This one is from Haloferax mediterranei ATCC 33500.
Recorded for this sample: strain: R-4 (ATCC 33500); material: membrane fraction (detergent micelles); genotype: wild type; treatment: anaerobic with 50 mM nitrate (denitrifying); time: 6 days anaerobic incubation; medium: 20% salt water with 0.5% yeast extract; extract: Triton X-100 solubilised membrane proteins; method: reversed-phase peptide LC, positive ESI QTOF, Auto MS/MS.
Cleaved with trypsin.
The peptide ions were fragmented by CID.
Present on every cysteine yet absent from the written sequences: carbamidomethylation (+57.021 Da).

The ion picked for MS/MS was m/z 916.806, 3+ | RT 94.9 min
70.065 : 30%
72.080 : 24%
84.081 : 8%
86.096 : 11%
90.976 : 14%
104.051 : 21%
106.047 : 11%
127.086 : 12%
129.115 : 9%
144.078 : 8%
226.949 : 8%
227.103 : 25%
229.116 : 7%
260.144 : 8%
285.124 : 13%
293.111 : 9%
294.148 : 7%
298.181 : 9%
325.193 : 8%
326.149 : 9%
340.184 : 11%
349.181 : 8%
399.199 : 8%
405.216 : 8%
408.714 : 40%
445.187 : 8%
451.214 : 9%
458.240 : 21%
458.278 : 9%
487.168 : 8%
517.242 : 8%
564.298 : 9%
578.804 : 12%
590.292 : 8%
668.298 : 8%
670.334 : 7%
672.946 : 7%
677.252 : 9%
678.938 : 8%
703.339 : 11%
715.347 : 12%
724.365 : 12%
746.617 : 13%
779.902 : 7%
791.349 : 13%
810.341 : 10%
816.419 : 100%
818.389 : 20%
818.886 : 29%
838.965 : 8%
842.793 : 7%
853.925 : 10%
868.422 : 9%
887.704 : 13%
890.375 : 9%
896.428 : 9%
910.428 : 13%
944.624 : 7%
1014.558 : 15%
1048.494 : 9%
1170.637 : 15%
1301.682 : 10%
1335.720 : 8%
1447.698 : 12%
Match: EYPEITTQSK[+43.0058]NIMGVVVPQIESSR (confidence 15%) or [+43.0058]-EYPEITTQSKNIMGVVVPQIESSR (confidence 10%)
Too few site-determining ions to place the modification firmly.
Neutral mass: 2747.396 Da
Identified fragments for the first candidate: 70.065 [imm. P], 72.080 [imm. V], 86.096 [imm. L/I], 104.051 [imm. M], 129.115 [imm. R], 227.103 [internal-PE], 293.111 [b(2)], 340.184 [internal-PEI], 349.181 [y(3)], 408.714 [y(7)++], 458.240 [y(8)++], 670.334 [internal-PEITTQ], 715.347 [b(12)-H2O++], 724.365 [b(12)++], 816.419 [y(7)], 818.389 [b(14)++], 818.886 [b(14)++ 13C], 1014.558 [y(9)], 1170.637 [y(11)], 1301.682 [y(12)], 1447.698 [b(12)]